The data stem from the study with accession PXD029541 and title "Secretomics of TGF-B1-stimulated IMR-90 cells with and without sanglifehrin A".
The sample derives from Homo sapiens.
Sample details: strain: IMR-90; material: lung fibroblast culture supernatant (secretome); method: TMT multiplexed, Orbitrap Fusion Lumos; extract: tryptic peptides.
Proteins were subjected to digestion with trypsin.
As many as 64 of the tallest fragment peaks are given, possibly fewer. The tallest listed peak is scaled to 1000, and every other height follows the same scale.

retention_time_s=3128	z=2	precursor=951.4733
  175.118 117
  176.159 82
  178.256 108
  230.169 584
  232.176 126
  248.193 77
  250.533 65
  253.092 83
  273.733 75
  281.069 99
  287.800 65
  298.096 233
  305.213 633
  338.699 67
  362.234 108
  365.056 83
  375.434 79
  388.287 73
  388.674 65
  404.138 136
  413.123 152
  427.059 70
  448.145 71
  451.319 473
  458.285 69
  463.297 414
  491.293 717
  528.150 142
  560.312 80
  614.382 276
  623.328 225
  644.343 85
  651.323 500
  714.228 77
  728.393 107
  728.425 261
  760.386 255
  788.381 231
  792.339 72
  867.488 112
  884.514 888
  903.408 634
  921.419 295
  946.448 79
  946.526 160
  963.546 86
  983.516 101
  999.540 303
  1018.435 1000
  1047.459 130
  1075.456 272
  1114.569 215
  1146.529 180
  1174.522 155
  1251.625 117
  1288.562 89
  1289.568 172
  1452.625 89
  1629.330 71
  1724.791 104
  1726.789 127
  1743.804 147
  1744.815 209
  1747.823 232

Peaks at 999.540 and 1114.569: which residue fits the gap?
Gap of 115.029 observed, consistent with residue mass 115.027 for aspartate (D).

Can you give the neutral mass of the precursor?
With 1.00728 as the proton mass, (m/z − 1.00728) × 2 = 1900.932 Da.

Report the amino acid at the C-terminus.
Residue: lysine (K).

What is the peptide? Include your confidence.
(+304.21)-WC(+57.02)HDN(+0.98)GVNYK(+304.21) (prob. 0.99)

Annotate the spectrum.
| m/z | ion |
|---|---|
| 451.319 | y1 |
| 614.382 | y2 |
| 728.425 | y3 |
| 884.514 | y5 |
| 999.540 | y6 |
| 1114.569 | y7 |
| 1251.625 | y8 |
| 491.293 | b1 |
| 651.323 | b2 |
| 788.381 | b3 |
| 903.408 | b4 |
| 1018.435 | b5 |
| 1075.456 | b6 |
| 1174.522 | b7 |
| 1288.562 | b8 |
| 867.488 | y5-17 |
| 463.297 | a1 |
| 623.328 | a2 |
| 760.386 | a3 |
| 1047.459 | a6 |
| 1146.529 | a7 |
| 253.092 | int(HD) |
| 298.096 | int(C(+57.02)H) |
| 413.123 | int(C(+57.02)HD) |
| 528.150 | int(C(+57.02)HDN(+0.98)) |
| 305.213 | intact tag |

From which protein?
Fibronectin (FN1, P02751), residues 2341 to 2350.

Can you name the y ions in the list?
y1, y2, y3, y5, y6, y7 and y8.